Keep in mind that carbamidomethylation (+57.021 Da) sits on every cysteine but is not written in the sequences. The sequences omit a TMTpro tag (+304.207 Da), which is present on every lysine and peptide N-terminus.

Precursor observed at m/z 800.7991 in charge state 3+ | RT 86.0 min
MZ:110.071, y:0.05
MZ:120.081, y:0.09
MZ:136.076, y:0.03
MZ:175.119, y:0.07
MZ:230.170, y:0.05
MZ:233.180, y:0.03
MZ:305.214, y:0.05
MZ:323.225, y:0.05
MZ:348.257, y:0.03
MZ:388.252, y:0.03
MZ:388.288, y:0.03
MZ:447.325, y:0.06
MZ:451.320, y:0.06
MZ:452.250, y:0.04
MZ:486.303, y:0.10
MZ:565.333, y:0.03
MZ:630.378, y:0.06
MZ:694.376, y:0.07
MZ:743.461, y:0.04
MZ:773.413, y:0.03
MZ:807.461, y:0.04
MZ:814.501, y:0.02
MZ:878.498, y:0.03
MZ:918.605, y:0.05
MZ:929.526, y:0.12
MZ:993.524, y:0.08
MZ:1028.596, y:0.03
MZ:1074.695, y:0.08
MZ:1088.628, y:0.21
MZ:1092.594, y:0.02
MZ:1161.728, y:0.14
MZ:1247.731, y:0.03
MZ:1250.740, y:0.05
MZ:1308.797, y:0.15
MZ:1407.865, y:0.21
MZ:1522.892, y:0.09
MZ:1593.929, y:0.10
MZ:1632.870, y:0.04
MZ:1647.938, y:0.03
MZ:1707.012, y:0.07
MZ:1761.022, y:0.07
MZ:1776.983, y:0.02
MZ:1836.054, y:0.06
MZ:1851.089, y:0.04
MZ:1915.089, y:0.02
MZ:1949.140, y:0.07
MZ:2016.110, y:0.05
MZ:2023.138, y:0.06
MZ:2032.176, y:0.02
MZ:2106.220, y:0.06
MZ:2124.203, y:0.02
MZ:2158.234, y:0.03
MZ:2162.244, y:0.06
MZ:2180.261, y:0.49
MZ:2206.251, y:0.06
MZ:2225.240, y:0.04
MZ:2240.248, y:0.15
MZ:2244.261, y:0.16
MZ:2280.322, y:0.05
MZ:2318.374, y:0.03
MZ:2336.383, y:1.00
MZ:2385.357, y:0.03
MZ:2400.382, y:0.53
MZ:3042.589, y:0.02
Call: M[Oxidation]IELADVFSGVKPLTR
Confidence: high, 99%
Mods: oxidation on M1; Chemical formula: C96[13C]14H184N22[15N]4O30S; Error: +0.5 ppm; Residues the ladder does not order: G10-V11, P13-T15
Ions assigned:
120.081,F immonium
175.119,y1
305.214,tag ion
452.250,b1
486.303,y4
565.333,b2
630.378,b3-64
694.376,b3
743.461,b4-64
807.461,b4
814.501,b5-64
878.498,b5
918.605,y5
929.526,b6-64
993.524,b6
1028.596,b7-64
1074.695,y7
1092.594,b7
1161.728,y8
1308.797,y9
1407.865,y10
1522.892,y11
1593.929,y12
1707.012,y13
1836.054,y14
1851.089,b12-64
1915.089,b12
1949.140,y15
2400.382,prec

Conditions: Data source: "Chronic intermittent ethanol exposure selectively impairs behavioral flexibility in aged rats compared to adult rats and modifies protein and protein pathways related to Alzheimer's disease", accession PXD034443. The sample is from Rattus norvegicus. The sample: material: hippocampus; time: aged (70 weeks old at start); tmt mix: ethanol gavage and water gavage rats; fraction: 16. The protein sample was treated with trypsin for digestion. Run on Q Exactive HF.